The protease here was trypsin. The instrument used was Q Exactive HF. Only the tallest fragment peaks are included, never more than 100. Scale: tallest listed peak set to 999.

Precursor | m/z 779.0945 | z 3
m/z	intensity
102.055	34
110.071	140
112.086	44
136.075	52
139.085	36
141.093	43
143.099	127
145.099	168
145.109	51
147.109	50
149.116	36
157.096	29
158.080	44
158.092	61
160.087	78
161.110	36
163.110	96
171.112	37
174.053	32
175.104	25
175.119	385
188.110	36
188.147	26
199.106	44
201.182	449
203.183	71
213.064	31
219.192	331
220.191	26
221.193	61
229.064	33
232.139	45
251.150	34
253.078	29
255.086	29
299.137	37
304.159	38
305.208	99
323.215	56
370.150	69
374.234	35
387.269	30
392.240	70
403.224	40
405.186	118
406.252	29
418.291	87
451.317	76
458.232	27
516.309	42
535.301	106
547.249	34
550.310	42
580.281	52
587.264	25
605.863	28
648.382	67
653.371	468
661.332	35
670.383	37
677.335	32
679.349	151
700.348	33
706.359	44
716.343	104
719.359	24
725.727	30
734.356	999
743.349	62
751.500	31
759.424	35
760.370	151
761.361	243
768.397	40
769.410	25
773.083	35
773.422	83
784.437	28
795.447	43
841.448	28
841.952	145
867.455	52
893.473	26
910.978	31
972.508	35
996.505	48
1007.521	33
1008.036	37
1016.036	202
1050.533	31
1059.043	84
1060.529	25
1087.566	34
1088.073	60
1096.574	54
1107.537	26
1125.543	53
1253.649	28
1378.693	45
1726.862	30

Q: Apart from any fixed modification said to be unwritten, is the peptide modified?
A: Yes. Mods: an iTRAQ 8-plex tag on the N-terminus and an iTRAQ 8-plex tag on K6.

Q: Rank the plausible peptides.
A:
  (itraq8)-SSAEVK(itraq8)EEVDHLVER | confident

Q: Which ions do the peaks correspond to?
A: 102.055 [immonium E], 110.071 [immonium H], 112.086 [immonium R-NH3], 158.092 [y(1)-NH3], 175.119 [y(1)], 304.159 [y(2)], 305.208 [tag ion], 392.240 [b(1)], 403.224 [y(3)], 516.309 [y(4)], 550.310 [b(3)], 605.863 [b(6)++], 653.371 [y(5)], 661.332 [b(4)-H2O], 670.383 [b(7)++], 679.349 [b(4)], 768.397 [y(6)], 773.083 [precursor-H2O+++], 773.422 [precursor-NH3+++], 784.437 [b(9)++], 841.952 [b(10)++], 867.455 [y(7)], 893.473 [y(12)++], 972.508 [y(14)++], 996.505 [y(8)], 1008.036 [b(13)-NH3++], 1107.537 [y(9)-H2O], 1125.543 [y(9)]

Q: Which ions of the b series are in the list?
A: b1, b3, b4, b6, b7, b9 and b10.

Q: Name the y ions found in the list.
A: y1, y2, y3, y4, y5, y6, y7, y8, y9, y12 and y14.

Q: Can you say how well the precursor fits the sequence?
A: The calculated value is m/z 779.0953, and the resulting error is -1.0 ppm.

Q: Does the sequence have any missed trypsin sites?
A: Missed after K6; count 1.